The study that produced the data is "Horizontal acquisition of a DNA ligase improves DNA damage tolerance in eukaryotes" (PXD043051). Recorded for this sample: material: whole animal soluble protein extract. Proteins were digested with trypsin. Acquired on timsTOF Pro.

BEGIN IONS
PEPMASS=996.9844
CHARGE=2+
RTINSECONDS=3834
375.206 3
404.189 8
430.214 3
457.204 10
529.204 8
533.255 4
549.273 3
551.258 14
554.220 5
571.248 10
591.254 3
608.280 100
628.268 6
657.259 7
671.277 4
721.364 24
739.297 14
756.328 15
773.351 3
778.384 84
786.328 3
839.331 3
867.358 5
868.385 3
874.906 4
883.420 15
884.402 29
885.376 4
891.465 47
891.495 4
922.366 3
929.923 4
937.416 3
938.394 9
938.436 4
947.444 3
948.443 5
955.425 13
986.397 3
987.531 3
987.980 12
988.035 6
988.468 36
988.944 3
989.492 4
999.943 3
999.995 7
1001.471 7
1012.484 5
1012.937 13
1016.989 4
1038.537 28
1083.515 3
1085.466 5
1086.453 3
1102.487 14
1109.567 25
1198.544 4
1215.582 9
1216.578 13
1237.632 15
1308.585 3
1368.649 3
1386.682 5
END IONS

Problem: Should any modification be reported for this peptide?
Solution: No, nothing to report.

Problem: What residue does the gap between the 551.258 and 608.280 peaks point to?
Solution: The distance between the peaks is 57.022, which fits the residue mass of glycine (G), 57.021.

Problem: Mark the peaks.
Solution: 404.189: y3, 551.258: y4, 608.280: y5, 721.364: y6, 778.384: y7, 891.465: y8, 1038.537: y9, 1109.567: y10, 1237.632: y11, 883.420: y16^2, 947.444: y17^2, 457.204: b4, 571.248: b5, 628.268: b6, 756.328: b7, 955.425: b9, 1102.487: b10, 1215.582: b11, 591.254: y5-17, 874.906: y16-17^2, 938.436: y17-18^2, 554.220: b5-17, 739.297: b7-17, 867.358: b8-17, 937.416: b9-18, 938.394: b9-17, 1085.466: b10-17, 1198.544: b11-17, 1368.649: b13-17, 987.980: parent-18^2, 988.468: parent-17^2, 375.206: internal-GIGF, 1216.578: b11+i

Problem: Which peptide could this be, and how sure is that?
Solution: VQNDNGQQAFLGIGFNDR
P(correct): 0.99